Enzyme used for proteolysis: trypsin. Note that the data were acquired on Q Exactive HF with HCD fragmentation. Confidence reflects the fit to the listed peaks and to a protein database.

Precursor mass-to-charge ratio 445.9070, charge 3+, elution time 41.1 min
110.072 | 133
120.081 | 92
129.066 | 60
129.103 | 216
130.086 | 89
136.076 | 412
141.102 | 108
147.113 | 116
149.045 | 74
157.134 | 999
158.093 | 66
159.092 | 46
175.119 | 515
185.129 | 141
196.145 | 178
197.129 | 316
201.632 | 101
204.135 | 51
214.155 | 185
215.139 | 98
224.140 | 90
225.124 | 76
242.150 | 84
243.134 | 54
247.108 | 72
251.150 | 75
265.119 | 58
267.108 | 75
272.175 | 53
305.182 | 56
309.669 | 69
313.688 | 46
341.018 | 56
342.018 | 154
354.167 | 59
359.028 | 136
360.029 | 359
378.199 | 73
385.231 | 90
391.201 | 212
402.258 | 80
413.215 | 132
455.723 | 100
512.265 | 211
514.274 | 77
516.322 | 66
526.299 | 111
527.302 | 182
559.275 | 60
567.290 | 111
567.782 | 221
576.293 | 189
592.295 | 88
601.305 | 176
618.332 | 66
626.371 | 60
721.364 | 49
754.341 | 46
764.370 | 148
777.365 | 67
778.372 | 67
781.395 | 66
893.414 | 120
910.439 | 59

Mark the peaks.
136.08: imm Y, 157.13: a2, 158.09: y1-NH3, 175.12: y1, 185.13: b2, 201.63: y3++, 214.16: int(IQ-CO), 215.14: int(LE-CO), 225.12: int(LE-H2O), 242.15: int(IQ), 243.13: int(LE), 309.67: y5++, 385.23: y3-NH3, 391.20: y6++, 402.26: y3, 455.72: y7++, 512.27: y8++, 514.27: y4-NH3, 567.29: y9-H2O++, 567.78: y9-NH3++, 576.29: y9++, 601.31: y5-NH3, 618.33: y5, 764.37: y6-NH3, 781.40: y6, 893.41: y7-NH3, 910.44: y7

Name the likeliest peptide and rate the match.
1. AIQLEYSEARR: 0.99

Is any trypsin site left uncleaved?
missed=1; after R10.

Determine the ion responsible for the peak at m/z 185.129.
m/z 185.129 is assigned as b2, that is, the first 2 residues (AI), charge 1+.

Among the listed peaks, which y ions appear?
y1, y3, y5, y6, y7, y8 and y9.